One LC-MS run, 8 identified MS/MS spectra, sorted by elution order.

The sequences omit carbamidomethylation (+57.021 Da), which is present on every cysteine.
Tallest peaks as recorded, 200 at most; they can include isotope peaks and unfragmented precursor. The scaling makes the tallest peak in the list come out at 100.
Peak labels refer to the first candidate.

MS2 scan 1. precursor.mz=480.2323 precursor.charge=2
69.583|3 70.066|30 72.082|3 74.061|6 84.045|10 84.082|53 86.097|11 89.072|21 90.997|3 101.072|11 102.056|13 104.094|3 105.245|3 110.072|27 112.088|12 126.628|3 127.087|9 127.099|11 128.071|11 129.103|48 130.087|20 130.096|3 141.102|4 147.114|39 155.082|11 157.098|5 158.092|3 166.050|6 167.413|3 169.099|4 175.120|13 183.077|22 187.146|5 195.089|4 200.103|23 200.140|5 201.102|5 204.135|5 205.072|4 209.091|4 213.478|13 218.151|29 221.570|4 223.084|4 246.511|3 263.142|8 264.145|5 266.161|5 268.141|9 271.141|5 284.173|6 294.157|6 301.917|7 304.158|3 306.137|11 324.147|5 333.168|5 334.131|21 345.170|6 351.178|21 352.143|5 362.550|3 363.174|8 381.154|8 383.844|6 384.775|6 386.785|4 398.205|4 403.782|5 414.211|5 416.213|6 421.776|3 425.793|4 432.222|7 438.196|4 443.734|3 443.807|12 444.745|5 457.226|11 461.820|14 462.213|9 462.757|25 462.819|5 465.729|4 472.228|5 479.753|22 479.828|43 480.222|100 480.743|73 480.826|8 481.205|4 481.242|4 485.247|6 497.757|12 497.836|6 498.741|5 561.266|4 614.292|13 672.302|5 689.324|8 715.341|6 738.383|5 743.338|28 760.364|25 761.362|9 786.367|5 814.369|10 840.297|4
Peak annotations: 84.05 immonium E-H2O, 101.07 immonium Q, 102.06 immonium E, 112.09 immonium R-NH3, 158.09 y1-NH3, 175.12 y1, 183.08 b2-NH3, 200.10 b2, 271.14 b3, 414.21 y3-H2O, 432.22 y3, 561.27 y4, 672.30 y5-NH3, 689.32 y5, 743.34 y6-NH3, 760.36 y6, 761.36 y6 13C
Peptide candidates: {"AQAQEQER": 0.99}
Modified residues: none; Backbone bonds with an ion: 5 of 7; Protein match: Transcription factor E3 (TFE3, P19532)

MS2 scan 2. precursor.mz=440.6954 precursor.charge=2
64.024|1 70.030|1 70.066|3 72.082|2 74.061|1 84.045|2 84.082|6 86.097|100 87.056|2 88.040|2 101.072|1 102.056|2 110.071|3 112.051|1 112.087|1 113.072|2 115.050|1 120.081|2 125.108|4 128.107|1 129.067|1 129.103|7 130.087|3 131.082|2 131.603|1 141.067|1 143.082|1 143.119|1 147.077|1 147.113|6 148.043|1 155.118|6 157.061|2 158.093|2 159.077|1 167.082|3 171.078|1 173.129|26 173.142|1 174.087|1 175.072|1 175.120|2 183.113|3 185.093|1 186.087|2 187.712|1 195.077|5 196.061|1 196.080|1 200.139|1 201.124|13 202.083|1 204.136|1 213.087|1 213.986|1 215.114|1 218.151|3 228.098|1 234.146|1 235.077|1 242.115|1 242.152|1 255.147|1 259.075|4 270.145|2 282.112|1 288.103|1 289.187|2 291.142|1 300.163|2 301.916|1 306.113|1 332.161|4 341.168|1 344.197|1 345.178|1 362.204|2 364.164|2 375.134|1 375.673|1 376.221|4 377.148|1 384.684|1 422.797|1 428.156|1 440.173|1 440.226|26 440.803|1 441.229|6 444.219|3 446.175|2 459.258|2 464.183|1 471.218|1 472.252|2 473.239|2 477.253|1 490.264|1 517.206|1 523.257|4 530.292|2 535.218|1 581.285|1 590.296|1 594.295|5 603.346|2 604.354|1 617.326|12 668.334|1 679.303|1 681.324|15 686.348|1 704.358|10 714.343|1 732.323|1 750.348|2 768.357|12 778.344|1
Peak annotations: 84.08 immonium K-NH3, 86.10 immonium L/I, 87.06 a1, 88.04 immonium D, 129.10 y1-H2O, 130.09 y1-NH3, 147.11 y1, 174.09 a2, 202.08 b2, 364.16 y3, 477.25 y4, 679.30 y6
Peptide candidates: {"NSSDLGCK": 0.90}
Modified residues: only the fixed ones; Backbone bonds with an ion: 4 of 7; Protein match: MRG/MORF4L-binding protein (MRGBP, Q9NV56)
Further peaks fit a co-eluting peptide: LSSAM(+15.99)SAAK (2+, m/z 441.22): 201.12 b2, 218.15 y2, 289.19 y3, 376.22 y4, 523.26 y5, 594.30 y6, 681.32 y7, 768.36 y8

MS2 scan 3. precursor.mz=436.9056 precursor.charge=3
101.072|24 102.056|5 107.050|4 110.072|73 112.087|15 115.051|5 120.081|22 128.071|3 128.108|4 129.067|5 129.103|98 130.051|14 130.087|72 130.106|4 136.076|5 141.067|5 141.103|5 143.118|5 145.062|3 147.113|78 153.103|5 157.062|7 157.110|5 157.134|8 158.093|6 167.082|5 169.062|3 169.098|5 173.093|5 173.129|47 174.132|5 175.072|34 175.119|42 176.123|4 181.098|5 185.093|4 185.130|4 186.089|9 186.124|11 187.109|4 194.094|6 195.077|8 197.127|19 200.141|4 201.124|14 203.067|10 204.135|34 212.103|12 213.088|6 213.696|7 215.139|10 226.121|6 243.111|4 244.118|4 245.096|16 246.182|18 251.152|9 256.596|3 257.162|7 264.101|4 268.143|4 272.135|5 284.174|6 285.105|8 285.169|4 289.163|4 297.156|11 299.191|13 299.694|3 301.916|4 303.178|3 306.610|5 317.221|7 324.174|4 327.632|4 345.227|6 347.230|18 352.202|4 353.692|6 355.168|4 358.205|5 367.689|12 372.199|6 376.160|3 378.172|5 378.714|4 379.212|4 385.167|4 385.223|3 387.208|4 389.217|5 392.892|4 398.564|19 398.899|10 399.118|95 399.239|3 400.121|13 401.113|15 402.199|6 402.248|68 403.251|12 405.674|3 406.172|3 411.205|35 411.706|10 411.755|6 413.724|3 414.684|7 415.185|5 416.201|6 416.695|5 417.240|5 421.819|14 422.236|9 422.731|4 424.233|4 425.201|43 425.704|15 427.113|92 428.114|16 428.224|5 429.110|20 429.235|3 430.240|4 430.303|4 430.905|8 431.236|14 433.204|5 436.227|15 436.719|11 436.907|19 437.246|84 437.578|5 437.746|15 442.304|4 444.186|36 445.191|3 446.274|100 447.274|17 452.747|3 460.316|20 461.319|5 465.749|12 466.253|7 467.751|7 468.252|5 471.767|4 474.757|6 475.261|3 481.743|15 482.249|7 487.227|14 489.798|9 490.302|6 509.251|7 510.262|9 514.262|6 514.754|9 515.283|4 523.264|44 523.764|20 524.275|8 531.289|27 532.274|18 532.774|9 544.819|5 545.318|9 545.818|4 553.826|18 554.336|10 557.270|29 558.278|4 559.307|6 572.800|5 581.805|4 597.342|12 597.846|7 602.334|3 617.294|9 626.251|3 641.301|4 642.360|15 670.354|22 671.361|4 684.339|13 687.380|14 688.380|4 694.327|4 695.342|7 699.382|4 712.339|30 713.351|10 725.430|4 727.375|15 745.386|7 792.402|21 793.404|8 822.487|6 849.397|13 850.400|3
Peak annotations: 101.07 a1, 120.08 immonium F, 129.10 y1-H2O, 130.09 y1-NH3, 130.11 y1-H2O 13C, 147.11 y1, 257.16 b2, 347.23 y3, 353.69 y6++, 367.69 b6++, 387.21 b3-NH3, 389.22 y7++, 416.20 b7-H2O++, 425.20 b7++, 425.70 b7++ 13C, 430.91 precursor-H2O+++, 431.24 precursor-NH3+++, 436.91 precursor+++, 442.30 y4-H2O, 460.32 y4, 461.32 y4 13C, 481.74 b8++, 482.25 b8++ 13C, 572.80 b10-H2O++, 581.81 b10++, 849.40 b7, 850.40 b7 13C
Peptide candidates: {"QKFQAMDISLK": 0.95}
Modified residues: none; Backbone bonds with an ion: 7 of 10; Protein match: Cell division control protein 45 homolog (CDC45, O75419)

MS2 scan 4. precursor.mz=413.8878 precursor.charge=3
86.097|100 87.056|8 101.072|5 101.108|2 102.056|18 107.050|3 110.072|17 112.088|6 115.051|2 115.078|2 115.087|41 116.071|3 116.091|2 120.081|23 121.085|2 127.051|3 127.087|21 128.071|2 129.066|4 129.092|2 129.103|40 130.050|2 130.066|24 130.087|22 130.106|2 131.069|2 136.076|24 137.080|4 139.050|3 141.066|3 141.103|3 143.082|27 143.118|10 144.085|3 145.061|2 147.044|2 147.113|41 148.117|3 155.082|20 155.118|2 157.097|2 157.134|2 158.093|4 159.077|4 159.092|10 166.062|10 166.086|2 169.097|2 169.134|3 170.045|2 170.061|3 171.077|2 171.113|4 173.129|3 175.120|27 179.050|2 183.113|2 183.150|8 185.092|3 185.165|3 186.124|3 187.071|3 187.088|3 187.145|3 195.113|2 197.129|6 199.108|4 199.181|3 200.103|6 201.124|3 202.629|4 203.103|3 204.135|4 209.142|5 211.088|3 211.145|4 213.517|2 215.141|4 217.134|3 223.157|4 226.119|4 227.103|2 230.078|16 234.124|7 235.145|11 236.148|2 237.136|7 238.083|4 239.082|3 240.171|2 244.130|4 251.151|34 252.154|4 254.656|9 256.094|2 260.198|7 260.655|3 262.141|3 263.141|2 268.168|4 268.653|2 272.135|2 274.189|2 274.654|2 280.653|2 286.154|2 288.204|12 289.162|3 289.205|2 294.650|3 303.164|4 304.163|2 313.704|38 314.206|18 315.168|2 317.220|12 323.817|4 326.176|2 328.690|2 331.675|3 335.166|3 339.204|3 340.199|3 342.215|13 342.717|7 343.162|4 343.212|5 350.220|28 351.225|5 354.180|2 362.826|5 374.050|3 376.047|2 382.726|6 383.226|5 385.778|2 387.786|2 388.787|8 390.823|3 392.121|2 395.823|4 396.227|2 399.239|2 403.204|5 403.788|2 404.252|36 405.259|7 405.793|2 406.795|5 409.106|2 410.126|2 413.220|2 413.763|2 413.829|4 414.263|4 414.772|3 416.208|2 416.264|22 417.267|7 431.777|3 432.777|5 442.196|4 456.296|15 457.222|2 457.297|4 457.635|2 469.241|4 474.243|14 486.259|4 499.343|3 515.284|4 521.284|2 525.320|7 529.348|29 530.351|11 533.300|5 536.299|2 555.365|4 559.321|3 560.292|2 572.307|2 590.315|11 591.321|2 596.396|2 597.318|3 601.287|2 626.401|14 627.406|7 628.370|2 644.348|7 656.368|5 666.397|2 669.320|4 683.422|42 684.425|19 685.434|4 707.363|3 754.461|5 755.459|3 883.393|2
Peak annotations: 86.10 immonium L/I, 87.06 immonium N, 101.11 immonium K, 102.06 immonium E, 110.07 immonium H, 129.10 y1-H2O, 130.09 y1-NH3, 147.11 y1, 148.12 y1 13C, 159.09 immonium W, 202.63 y4++, 223.16 a2, 251.15 b2, 252.15 b2 13C, 260.20 y2, 268.65 b4++, 317.22 y3, 350.22 b3, 351.23 b3 13C, 404.25 y4, 405.26 y4 13C, 457.22 int. VWNG, 515.28 y5-H2O, 533.30 y5, 536.30 b4, 572.31 y6-H2O, 590.32 y6, 591.32 y6 13C, 707.36 b6
Peptide candidates: {"IHVWNGESGIK": 0.99}
Modified residues: none; Backbone bonds with an ion: 9 of 10; Protein match: WD repeat-containing protein 82 (WDR82, Q6UXN9)
Further peaks fit a co-eluting peptide: AAGPLQLR (2+, m/z 413.25): 143.08 b2, 175.12 y1, 200.10 b3, 288.20 y2, 416.26 y3, 529.35 y4, 626.40 y5, 683.42 y6, 754.46 y7

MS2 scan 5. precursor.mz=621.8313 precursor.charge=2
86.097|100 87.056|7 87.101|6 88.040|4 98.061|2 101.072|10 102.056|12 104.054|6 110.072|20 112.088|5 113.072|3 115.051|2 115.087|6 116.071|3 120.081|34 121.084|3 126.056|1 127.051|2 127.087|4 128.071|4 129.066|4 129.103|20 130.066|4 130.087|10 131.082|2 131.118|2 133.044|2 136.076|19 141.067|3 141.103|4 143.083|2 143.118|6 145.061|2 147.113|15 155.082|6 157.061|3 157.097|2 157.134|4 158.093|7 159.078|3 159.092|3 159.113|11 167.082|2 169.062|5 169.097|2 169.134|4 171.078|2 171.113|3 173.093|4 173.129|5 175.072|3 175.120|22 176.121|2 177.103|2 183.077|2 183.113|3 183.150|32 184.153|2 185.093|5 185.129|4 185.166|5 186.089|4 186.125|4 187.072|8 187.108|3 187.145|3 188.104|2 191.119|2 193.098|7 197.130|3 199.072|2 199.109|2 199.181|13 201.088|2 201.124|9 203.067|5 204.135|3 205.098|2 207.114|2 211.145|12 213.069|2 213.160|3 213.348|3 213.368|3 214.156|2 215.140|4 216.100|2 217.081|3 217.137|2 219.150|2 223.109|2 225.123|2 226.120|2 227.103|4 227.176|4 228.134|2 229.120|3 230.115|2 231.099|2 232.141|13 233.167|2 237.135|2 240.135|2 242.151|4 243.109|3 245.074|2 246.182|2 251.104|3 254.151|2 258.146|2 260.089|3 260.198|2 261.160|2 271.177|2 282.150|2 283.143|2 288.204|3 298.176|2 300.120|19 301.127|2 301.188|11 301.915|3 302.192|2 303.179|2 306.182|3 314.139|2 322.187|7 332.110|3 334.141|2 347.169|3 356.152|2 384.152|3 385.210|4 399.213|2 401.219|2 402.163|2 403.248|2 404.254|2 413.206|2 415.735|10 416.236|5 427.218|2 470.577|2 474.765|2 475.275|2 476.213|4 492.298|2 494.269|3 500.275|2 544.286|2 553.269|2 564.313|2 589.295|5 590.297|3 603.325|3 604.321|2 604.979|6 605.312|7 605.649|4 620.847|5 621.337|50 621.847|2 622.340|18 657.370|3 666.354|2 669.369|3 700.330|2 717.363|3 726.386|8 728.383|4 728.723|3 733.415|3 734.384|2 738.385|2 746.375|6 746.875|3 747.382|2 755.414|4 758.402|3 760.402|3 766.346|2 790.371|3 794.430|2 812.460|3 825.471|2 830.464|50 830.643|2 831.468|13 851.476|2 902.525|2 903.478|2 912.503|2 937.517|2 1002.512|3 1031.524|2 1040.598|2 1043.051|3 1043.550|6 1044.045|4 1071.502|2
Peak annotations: 86.10 immonium L/I, 87.10 immonium L/I 13C, 88.04 immonium D, 102.06 immonium E, 129.10 y1-H2O, 130.09 y1-NH3, 147.11 y1, 175.07 a2, 203.07 b2, 240.14 int. LGS-H2O, 258.15 int. LGS, 260.20 y2, 298.18 int. IPS, 300.12 b3, 385.21 a4, 404.25 y4, 413.21 b4, 415.74 y8++, 416.24 y8++ 13C, 427.22 int. IPSE, 733.42 y7, 812.46 y8-H2O, 830.46 y8, 831.47 y8 13C, 1040.60 y10
Peptide candidates: {"SDPIPSELGSLK": 0.90}
Modified residues: none; Backbone bonds with an ion: 7 of 11; Protein match: Lysosomal-trafficking regulator (LYST, Q99698)

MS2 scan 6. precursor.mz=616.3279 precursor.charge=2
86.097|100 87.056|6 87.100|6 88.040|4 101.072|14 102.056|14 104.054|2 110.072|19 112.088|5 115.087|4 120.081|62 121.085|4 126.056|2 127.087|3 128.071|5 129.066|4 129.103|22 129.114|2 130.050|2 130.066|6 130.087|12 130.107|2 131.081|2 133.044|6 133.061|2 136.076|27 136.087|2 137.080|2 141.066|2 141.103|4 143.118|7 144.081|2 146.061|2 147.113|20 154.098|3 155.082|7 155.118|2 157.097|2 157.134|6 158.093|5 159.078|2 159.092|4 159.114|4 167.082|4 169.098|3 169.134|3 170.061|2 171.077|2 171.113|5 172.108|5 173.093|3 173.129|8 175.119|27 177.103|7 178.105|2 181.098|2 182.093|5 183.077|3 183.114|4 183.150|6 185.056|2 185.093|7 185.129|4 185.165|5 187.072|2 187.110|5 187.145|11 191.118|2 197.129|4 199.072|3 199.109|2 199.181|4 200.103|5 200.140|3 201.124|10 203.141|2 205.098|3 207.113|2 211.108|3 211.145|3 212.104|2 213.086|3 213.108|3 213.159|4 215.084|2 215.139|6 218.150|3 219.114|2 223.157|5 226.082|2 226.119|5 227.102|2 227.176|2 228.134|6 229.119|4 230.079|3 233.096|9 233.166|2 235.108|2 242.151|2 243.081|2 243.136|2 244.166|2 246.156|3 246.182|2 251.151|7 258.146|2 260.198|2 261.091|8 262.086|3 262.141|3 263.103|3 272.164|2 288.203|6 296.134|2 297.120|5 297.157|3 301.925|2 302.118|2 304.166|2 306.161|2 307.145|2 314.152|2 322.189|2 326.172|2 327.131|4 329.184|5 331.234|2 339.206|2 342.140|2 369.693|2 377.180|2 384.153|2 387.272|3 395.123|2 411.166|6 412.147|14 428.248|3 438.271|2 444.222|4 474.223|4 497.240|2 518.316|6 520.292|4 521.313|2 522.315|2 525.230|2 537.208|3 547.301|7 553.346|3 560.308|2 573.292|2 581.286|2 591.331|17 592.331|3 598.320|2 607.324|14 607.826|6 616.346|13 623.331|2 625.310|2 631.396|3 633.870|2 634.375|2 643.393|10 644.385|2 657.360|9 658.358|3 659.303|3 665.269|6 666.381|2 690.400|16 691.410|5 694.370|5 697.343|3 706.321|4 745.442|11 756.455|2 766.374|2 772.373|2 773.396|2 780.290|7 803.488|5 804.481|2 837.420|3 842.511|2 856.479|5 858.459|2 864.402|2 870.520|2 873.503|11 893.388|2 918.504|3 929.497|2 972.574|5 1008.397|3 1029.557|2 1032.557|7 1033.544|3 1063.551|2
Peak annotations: 86.10 immonium L/I, 87.06 immonium N, 87.10 immonium L/I 13C, 88.04 immonium D, 101.07 a1, 104.05 immonium M, 112.09 immonium R-NH3, 129.11 immonium R, 158.09 y1-NH3, 172.11 a2, 175.12 y1, 182.09 b2-H2O, 183.08 b2-NH3, 200.10 b2, 272.16 int. VAT, 296.13 b3-H2O, 297.12 b3-NH3, 306.16 y2, 411.17 b4-H2O, 412.15 b4-NH3, 520.29 y4, 525.23 b5-NH3, 591.33 y5, 592.33 y5 13C, 607.32 precursor-H2O++, 607.83 precursor-H2O++ 13C, 690.40 y6, 691.41 y6 13C, 803.49 y7, 918.50 y8, 1032.56 y9
Peptide candidates: {"QANDLVATLMR": 0.99}
Modified residues: none; Backbone bonds with an ion: 8 of 10; Protein match: Unconventional myosin-If (MYO1F, O00160)
Further peaks fit a co-eluting peptide: HIPGAAFFDIDQCSDR (3+, m/z 616.95): 251.15 b2, 377.18 y3, 537.21 y4, 547.30 b6, 665.27 y5, 694.37 b7

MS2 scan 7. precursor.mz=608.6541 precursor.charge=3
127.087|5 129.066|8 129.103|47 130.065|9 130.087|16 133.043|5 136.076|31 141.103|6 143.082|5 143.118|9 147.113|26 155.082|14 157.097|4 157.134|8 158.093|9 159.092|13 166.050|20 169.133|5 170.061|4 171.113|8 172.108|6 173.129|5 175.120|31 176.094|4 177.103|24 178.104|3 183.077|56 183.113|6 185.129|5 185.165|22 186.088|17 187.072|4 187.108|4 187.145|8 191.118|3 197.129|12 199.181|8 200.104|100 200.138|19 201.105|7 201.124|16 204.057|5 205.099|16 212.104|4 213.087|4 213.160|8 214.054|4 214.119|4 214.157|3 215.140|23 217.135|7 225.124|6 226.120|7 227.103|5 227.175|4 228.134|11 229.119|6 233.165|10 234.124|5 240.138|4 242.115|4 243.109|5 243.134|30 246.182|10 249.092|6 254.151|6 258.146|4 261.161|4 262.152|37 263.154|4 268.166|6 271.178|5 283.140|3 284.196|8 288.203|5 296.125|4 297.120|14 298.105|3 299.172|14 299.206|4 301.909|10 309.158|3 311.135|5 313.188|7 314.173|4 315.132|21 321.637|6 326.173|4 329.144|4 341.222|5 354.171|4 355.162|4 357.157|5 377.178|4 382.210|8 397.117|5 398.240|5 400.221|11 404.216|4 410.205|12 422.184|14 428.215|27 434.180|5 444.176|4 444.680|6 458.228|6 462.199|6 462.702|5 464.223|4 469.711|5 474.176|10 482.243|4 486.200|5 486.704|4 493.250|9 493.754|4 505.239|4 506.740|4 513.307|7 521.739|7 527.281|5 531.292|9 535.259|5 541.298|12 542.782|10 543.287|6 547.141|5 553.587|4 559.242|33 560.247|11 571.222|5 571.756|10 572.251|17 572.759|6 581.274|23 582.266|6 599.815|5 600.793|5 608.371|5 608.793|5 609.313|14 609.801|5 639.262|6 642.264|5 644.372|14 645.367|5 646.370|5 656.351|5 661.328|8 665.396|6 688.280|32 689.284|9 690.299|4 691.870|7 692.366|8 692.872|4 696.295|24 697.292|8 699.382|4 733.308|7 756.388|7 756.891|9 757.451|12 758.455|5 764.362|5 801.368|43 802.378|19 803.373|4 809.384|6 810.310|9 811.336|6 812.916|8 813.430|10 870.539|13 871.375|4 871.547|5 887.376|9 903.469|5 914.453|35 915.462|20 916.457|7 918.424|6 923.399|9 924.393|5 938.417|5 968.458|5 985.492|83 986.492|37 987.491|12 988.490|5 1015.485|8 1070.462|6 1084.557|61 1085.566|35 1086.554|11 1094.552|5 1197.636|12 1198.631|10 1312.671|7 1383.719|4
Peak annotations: 133.04 immonium C(cam), 158.09 y1-NH3, 172.11 a2, 175.12 y1, 183.08 b2-NH3, 200.10 b2, 201.11 b2 13C, 262.15 y2, 263.15 y2 13C, 284.20 int. IVA, 297.12 int. EAN-H2O, 299.17 int. ANI, 313.19 b3, 314.17 int. IEA, 315.13 int. EAN, 398.24 int. ANIV, 422.18 y3, 428.22 int. IEAN, 493.25 y8++, 493.75 y8++ 13C, 542.78 y9++, 543.29 y9++ 13C, 559.24 y4, 560.25 y4 13C, 656.35 y11++, 688.28 y5, 689.28 y5 13C, 691.87 y12++, 692.37 y12++ 13C, 692.87 y12++ 13C2, 756.39 y13++, 756.89 y13++ 13C, 801.37 y6, 802.38 y6 13C, 914.45 y7, 915.46 y7 13C, 916.46 y7 13C2, 968.46 y8-NH3, 985.49 y8, 986.49 y8 13C, 987.49 y8 13C2, 988.49 y8 13C3, 1084.56 y9, 1085.57 y9 13C, 1197.64 y10, 1198.63 y10 13C
Peptide candidates: {"AQIEANIVALLEHCSR": 0.99}
Modified residues: only the fixed ones; Backbone bonds with an ion: 14 of 15; Protein match: Intraflagellar transport protein 74 homolog (IFT74, Q96LB3)

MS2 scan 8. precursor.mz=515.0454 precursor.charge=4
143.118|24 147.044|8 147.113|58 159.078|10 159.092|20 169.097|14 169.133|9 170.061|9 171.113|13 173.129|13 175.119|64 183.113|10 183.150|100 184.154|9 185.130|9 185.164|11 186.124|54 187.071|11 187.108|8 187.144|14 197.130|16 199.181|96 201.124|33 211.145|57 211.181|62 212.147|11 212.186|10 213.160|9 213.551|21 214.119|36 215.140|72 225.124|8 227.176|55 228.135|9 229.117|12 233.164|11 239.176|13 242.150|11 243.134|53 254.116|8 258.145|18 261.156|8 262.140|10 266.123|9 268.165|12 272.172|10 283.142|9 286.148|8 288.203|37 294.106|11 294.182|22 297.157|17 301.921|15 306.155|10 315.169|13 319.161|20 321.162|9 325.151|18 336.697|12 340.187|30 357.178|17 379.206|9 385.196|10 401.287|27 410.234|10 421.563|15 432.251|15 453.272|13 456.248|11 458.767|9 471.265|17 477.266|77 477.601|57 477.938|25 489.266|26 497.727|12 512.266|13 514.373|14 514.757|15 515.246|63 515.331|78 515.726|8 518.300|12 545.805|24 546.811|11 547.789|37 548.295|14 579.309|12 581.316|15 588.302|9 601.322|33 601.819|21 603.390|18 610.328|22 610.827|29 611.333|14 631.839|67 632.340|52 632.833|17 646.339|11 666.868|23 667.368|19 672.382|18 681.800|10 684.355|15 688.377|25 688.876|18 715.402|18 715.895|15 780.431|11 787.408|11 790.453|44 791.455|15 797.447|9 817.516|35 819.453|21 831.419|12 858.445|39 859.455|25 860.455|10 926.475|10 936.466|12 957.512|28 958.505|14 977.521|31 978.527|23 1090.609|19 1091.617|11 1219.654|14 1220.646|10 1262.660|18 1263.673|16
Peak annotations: 147.11 y1, 199.18 a2, 227.18 b2, 242.15 int. VAA, 262.14 y2, 306.16 int. PAH, 319.16 y3, 357.18 int. LEN, 379.21 int. AHVA, 385.20 y7-H2O++, 421.56 y12+++, 432.25 y4, 456.25 int. LENV, 547.79 y10++, 548.30 y10++ 13C, 579.31 y5, 631.84 y12++, 632.34 y12++ 13C, 688.38 y13++, 688.88 y13++ 13C, 787.41 y7, 858.45 y8, 859.46 y8 13C, 860.46 y8 13C2, 957.51 y9, 1262.66 y12, 1263.67 y12 13C
Peptide candidates: {"LLLENVLPAHVAAHFIGDK": 0.99}
Modified residues: none; Backbone bonds with an ion: 12 of 18; Protein match: Adenylate cyclase type 7 (ADCY7, P51828)

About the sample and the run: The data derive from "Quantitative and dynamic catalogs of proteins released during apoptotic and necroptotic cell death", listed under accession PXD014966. organism=Homo sapiens. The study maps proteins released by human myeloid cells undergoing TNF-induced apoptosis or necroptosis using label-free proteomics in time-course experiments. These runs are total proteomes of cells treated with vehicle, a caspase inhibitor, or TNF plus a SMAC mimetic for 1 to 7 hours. Urea denaturation and sonication, DTT reduction, iodoacetamide alkylation, LysC/trypsin overnight digestion, C18 StageTip cleanup; label-free LC-MS/MS on Orbitrap instruments. Sample details: time: 7 h; method: label-free. The peptides come from proteins digested with trypsin. Peptide fragmentation: HCD.